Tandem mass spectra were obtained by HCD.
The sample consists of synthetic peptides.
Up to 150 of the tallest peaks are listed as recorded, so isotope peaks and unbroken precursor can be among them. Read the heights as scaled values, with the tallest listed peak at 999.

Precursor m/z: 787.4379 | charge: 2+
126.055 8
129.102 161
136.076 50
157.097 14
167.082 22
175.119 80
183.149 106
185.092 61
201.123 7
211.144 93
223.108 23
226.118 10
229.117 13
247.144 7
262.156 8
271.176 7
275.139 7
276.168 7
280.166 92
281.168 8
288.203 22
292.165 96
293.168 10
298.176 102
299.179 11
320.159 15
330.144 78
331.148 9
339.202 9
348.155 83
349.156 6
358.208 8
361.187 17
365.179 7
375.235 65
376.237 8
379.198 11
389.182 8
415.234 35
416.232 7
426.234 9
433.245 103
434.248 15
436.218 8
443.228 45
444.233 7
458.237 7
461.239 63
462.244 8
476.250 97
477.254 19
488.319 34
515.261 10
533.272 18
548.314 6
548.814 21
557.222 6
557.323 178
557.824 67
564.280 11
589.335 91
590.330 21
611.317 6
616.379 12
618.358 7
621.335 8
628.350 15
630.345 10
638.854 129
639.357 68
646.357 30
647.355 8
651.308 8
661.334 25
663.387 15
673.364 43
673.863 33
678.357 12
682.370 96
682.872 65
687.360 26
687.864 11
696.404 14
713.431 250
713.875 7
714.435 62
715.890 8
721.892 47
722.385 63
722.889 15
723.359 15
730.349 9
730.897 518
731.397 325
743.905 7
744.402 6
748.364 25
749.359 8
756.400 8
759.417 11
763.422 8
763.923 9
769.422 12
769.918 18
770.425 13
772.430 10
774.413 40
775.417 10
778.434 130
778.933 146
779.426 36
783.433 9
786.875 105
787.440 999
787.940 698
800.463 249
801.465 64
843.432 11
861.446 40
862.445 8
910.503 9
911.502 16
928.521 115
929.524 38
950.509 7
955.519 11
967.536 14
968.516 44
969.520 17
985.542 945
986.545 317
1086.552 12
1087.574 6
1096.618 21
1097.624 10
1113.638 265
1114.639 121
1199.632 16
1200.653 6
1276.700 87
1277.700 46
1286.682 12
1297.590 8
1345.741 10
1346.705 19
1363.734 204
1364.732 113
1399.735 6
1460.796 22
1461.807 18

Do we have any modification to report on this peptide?
No modifications to list.

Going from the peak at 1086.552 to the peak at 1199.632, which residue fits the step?
The gap is 113.080, which matches leucine or isoleucine (L/I), residue mass 113.084.

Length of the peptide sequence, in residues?
It contains 14 residues.

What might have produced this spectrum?
LPSYKGQSPQLSLR
Estimated probability: 99%

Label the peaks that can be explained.
y1	175.119
y2	288.203
y3	375.235
y4	488.319
y5	616.379
y6	713.431
y7	800.463
y8	928.521
y9	985.542
y10	1113.638
y10++	557.323
y11	1276.700
y11++	638.854
y12	1363.734
y12++	682.370
y13	1460.796
y13++	730.897
b2	211.144
b3	298.176
b4	461.239
b5	589.335
b6	646.357
b7	774.413
b8	861.446
b10	1086.552
b11	1199.632
b12	1286.682
y2-NH3	271.176
y3-NH3	358.208
y6-NH3	696.404
y7-NH3	783.433
y8-H2O	910.503
y8-NH3	911.502
y9-H2O	967.536
y9-NH3	968.516
y10-NH3	1096.618
y10-H2O++	548.314
y10-NH3++	548.814
y11-NH3++	630.345
y12-NH3	1346.705
y12-H2O++	673.364
y13-H2O++	721.892
y13-NH3++	722.385
b3-H2O	280.166
b4-H2O	443.228
b6-H2O	628.350
b7-H2O	756.400
b7-NH3++	379.198
b8-H2O	843.432
a2	183.149
a4	433.245
a6	618.358
p-H2O++	778.434
p++	787.440
internal PS-CO	157.097
internal PS-H2O	167.082
internal PS	185.092
internal LS	201.123
internal PQ	226.118
internal YK	292.165
internal PSY-H2O	330.144
internal PQL	339.202
internal PSY	348.155
internal SPQL	426.234
internal SYKG	436.218
internal PSYK	476.250
internal PSYKG	533.272
internal PSYKGQ	661.334
imm Y	136.076
b3-H2O isotope	281.168
internal YK isotope	293.168
b3 isotope	299.179
internal PSY-H2O isotope	331.148
internal PSY isotope	349.156
y3 isotope	376.237
a4 isotope	434.248
b4-H2O isotope	444.233
b4 isotope	462.244
internal PSYK isotope	477.254
y10++ isotope	557.824
y11++ isotope	639.357
b6 isotope	647.355
y12-H2O++ isotope	673.863
y12++ isotope	682.872
y6 isotope	714.435
y13-NH3++ isotope	722.889
y13++ isotope	731.397
b7 isotope	775.417
p-H2O++ isotope	778.933
p++ isotope	787.940
y7 isotope	801.465
b8 isotope	862.445
y8 isotope	929.524
y9-NH3 isotope	969.520
y9 isotope	986.545
y10-NH3 isotope	1097.624
y10 isotope	1114.639
y11 isotope	1277.700
y12 isotope	1364.732
y13 isotope	1461.807

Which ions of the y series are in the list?
y1, y2, y3, y4, y5, y6, y7, y8, y9, y10, y11, y12 and y13.